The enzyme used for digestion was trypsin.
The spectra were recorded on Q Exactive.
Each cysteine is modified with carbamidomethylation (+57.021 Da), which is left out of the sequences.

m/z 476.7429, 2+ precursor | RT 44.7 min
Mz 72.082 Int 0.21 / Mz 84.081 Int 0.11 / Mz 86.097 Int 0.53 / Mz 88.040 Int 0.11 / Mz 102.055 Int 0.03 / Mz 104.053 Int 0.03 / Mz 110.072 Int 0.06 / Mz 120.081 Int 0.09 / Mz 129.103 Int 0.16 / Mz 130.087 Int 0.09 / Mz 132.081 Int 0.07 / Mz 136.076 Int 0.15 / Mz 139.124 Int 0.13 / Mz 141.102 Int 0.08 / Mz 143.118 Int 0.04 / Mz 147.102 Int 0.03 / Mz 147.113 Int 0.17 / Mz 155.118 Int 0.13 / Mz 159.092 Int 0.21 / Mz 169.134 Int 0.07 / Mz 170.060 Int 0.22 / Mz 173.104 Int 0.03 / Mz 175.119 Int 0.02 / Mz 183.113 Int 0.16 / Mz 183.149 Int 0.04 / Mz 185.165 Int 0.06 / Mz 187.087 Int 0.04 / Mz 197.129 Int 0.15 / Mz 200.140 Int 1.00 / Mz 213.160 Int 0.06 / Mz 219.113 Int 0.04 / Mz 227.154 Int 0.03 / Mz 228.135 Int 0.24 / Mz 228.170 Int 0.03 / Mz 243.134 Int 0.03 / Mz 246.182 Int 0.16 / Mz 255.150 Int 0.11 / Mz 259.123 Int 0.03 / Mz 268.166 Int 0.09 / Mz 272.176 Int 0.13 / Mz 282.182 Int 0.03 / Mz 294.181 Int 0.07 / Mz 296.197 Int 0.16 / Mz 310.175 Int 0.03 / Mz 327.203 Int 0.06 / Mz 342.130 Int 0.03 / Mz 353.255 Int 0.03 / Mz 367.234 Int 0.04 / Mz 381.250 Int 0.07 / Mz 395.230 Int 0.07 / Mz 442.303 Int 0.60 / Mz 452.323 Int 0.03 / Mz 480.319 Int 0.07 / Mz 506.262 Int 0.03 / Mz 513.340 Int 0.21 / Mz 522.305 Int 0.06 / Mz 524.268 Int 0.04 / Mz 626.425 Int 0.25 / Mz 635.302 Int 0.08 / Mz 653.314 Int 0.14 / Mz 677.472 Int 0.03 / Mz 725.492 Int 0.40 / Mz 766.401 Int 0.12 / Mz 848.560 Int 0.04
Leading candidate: WIEETFK
Certainty: confident, 99%
Close rivals: -
Mods: none; Molecular formula: C46H65N9O13; Calculated mass: 951.4702 Da; Precursor mass error: +1.1 ppm; Intensity explained: 26%; Bond coverage: 6 of 6; Protein match: Mannosylglycerate hydrolase MGH1-like glycoside hydrolase domain-containing protein (FUT82_09345, A0A0B7GWX5); Stretches of unproven order: none
Marked peaks:
147.11,y1 +K
294.18,y2 +F
395.23,y3 +T
524.27,y4 +E
653.31,y5 +E
766.40,y6 +I
129.10,y1-H2O
130.09,y1-NH3
506.26,y4-H2O
635.30,y5-H2O
272.18,a2
84.08,imm K-NH3
86.10,imm L/I
102.06,imm E
120.08,imm F
159.09,imm W
Further peaks fit a co-eluting peptide: NIVLAPVVK, charge 2, m/z 476.81; its peaks: b2 228.14, y2 246.18, b3 327.20, y4 442.30, y5 513.34, y6 626.43, y7 725.49